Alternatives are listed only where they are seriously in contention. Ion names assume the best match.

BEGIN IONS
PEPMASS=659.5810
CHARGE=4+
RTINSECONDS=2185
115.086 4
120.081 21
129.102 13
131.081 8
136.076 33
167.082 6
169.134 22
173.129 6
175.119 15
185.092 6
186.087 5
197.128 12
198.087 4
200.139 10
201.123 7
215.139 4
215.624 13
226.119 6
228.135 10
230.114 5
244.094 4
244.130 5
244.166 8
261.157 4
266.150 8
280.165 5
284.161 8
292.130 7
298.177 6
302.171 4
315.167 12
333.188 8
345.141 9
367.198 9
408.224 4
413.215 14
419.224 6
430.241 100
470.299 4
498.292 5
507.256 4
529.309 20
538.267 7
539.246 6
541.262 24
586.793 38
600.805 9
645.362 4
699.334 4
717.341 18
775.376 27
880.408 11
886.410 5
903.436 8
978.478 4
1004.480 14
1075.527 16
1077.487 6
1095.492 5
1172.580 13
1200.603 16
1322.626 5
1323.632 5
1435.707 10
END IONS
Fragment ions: 136.08 Y immonium; 167.08 PS-H2O internal; 169.13 PV-CO internal; 173.13 LS-CO internal; 175.12 y1; 185.09 PS internal; 197.13 PV internal; 200.14 IN-CO internal; 201.12 LS internal; 215.62 y4^2; 226.12 b2-H2O; 228.14 IN internal; 230.11 TQ internal; 244.09 QD internal; 244.13 b2; 266.15 VPS-H2O internal; 280.17 PVT-H2O internal; 284.16 VPS internal; 292.13 YQ internal; 298.18 PVT internal; 315.17 SIN internal; 333.19 y3; 345.14 TQD internal; 413.22 y4-NH3; 430.24 y4; 529.31 y5; 539.25 b10-H2O^2; 541.26 b5-H2O; 600.81 y11^2; 699.33 b7-H2O; 717.34 b7; 775.38 y7; 880.41 b8; 886.41 y8-NH3; 903.44 y8; 1004.48 y9; 1077.49 b10-H2O; 1095.49 b10; 1200.60 y11; 1322.63 b12; 1323.63 b12 isotope; 1435.71 b13
Peptide call: DKLSDSAYQSINIPVTQDMVPSAR - 99%
Modified residues: none
Share of listed intensity explained: 73%
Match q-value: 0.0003
Measured neutral mass: 2634.295 Da
Order not fixed by the main ion series: D1-K2, L3-A7, Q9-S10, I11-N12, P14-V15, D18-M19, S22-A23

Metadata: Digestion protease: trypsin. Analysis was carried out on Q Exactive.